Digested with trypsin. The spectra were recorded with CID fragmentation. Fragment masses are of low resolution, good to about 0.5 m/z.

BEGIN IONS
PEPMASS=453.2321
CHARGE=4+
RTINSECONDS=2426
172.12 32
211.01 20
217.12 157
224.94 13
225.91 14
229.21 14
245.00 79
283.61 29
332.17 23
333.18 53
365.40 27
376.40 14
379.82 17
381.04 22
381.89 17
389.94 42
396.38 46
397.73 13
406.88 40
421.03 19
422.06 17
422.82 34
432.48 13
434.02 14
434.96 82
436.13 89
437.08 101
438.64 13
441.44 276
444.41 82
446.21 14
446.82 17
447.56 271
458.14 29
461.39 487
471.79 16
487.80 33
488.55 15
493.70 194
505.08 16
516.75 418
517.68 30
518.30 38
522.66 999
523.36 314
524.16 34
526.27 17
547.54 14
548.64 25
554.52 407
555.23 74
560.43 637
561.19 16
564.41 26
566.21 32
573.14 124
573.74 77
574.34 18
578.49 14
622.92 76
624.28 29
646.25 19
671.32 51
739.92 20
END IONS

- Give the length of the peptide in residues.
  16 residues long.

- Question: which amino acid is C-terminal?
  It is arginine (R).

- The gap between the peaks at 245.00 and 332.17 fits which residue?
  The observed gap, 87.17, agrees with the residue mass of serine (S), 87.03.

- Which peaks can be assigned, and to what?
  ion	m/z
y4	461.39
y5	624.28
y9++	516.75
y10++	573.14
y11++	622.92
y13++	739.92
y13+++	493.70
y15+++	560.43
b2	245.00
b3	332.17
b5	566.21
a2	217.12
y14+++ or b14+++	522.66

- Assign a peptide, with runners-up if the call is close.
  MLSPHVLGVDHYNTAR
P(correct): 99%
Alternatives: none in contention

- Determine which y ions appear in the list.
  y4, y5, y9, y10, y11, y13 and y15.

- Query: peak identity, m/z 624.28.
  Identity of m/z 624.28: y5 - the last 5 residues (YNTAR), charge 1+.

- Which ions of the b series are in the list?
  b2, b3 and b5.